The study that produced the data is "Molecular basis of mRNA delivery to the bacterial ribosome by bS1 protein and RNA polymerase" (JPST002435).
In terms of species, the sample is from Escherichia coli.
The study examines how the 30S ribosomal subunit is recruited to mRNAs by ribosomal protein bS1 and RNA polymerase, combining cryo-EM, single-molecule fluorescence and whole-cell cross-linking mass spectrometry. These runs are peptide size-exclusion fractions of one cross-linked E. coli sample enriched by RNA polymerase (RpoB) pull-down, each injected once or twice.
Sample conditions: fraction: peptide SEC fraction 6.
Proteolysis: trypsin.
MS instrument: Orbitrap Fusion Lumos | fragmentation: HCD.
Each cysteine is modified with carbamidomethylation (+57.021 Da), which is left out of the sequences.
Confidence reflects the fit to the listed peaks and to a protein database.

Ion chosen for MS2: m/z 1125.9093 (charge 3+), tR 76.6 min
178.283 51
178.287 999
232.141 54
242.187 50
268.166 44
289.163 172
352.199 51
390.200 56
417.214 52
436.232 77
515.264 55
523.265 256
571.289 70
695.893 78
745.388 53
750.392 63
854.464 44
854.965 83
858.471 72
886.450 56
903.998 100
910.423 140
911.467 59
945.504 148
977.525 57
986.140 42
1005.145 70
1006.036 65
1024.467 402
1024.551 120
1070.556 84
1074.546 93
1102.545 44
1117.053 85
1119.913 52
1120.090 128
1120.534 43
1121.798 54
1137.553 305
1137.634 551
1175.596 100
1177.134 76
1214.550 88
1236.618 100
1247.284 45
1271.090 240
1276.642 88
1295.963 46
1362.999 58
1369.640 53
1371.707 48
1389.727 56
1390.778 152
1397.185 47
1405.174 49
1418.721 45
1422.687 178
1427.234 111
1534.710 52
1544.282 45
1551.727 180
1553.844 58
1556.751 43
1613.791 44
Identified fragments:
1137.634  b10
1024.467  y9
1137.553  y10
523.265  y5
1551.727  y14
1422.687  y13
289.163  y3
1390.778  b13
910.423  y8
1120.090  b21^2+
1024.551  b9
1427.234  b26^2+
1236.618  y11
903.998  b17-H2O^2+
1070.556  b20^2+
854.965  b16-H2O^2+ isotope
695.893  b13^2+
436.232  y4
1006.036  b19^2+
750.392  y7
911.467  b8
1553.844  b14
977.525  b18^2+
515.264  b4
232.141  y2
417.214  int. PGVY
1119.913  precursor-H2O^3+
1534.710  y14-NH3
352.199  b3
1544.282  b28^2+
1418.721  b26-NH3^2+
854.464  b16-H2O^2+
268.166  int. PIG
1120.534  y10-NH3
Sequence: THLYPIGELLPGVYATVEGEVLNCNISFGGR
Certainty: firm
Calculated mass: 3374.6969 Da
Precursor error: +2.7 ppm
Share of listed intensity explained: 57%
Bond coverage: 19 of 30
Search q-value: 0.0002
From protein: ATP-dependent DNA helicase RecG (recG, Q8XD86)
Location: 48-78
Order taken from the database: T1-L3, P5-E8, P11-V13, A15-V17, N25-I26, G30-R31